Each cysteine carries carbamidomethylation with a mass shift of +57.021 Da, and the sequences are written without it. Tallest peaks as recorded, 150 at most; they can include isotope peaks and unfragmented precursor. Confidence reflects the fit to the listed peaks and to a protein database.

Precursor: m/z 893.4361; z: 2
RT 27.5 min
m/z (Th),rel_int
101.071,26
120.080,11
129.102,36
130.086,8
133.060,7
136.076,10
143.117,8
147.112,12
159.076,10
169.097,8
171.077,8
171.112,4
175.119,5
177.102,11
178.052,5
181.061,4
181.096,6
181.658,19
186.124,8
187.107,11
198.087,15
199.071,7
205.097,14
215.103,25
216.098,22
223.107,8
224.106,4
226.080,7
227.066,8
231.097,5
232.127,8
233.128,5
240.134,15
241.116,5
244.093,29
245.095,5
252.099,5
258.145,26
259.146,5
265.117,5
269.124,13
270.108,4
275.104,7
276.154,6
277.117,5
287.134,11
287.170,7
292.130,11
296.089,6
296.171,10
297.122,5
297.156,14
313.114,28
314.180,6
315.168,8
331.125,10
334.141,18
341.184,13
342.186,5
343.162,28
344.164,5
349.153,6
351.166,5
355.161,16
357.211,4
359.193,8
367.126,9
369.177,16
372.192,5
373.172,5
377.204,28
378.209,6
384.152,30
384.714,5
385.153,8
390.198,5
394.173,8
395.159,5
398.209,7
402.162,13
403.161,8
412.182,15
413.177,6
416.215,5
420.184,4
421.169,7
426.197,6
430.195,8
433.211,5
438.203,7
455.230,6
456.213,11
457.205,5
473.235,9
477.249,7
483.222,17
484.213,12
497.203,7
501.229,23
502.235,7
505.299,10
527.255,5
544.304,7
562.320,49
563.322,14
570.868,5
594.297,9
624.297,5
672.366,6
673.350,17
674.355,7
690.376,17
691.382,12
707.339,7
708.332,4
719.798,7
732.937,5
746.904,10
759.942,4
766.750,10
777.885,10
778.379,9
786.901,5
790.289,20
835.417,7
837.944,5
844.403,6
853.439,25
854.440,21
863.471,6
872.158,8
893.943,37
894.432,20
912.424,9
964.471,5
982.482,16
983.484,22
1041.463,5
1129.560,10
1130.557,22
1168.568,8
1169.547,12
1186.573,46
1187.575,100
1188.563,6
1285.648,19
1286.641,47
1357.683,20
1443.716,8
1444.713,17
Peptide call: VDQSAVGFEYQGKTEK
Certainty: very high, 99%
Mods: none
Monoisotopic mass: 1784.8581 Da
Precursor mass error: -0.2 ppm
Backbone bonds with an ion: 14 of 15
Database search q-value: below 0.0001
From protein: Src substrate cortactin (Cttn, Q60598)
Order taken from the database: V1-D2
Ions assigned: 147.112 y1 | 276.154 y2 | 377.204 y3 | 505.299 y4 | 562.320 y5 | 690.376 y6 | 853.439 y7 | 982.482 y8 | 1129.560 y9 | 1186.573 y10 | 1285.648 y11 | 1443.716 y13 | 215.103 b2 | 343.162 b3 | 430.195 b4 | 501.229 b5 | 129.102 y1-H2O | 130.086 y1-NH3 | 258.145 y2-H2O | 359.193 y3-H2O | 544.304 y5-H2O | 672.366 y6-H2O | 673.350 y6-NH3 | 835.417 y7-H2O | 964.471 y8-H2O | 1168.568 y10-H2O | 1169.547 y10-NH3 | 777.885 y14-NH3++ | 412.182 b4-H2O | 483.222 b5-H2O | 484.213 b5-NH3 | 187.107 a2 | 315.168 a3 | 473.235 a5 | 269.124 internal QSA-H2O | 287.134 internal QSA | 287.170 internal GKT | 313.114 internal DQS-H2O | 314.180 internal QGK | 331.125 internal DQS | 334.141 internal GFE | 349.153 internal YQG | 402.162 internal DQSA | 403.161 internal EYQ-H2O | 416.215 internal GKTE | 421.169 internal EYQ | 433.211 internal VGFE | 477.249 internal YQGK | 497.203 internal GFEY | 101.071 immonium Q | 120.080 immonium F | 136.076 immonium Y | 259.146 y2-H2O isotope | 344.164 b3 isotope | 378.209 y3 isotope | 502.235 b5 isotope | 563.322 y5 isotope | 674.355 y6-NH3 isotope | 691.382 y6 isotope | 854.440 y7 isotope

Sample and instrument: Organism: Mus musculus. The sample: material: keratinocytes; genotype: Cre-inducible TurboID-MAP3K1 transgenic. Digestion: trypsin. Acquired on Orbitrap Eclipse with HCD.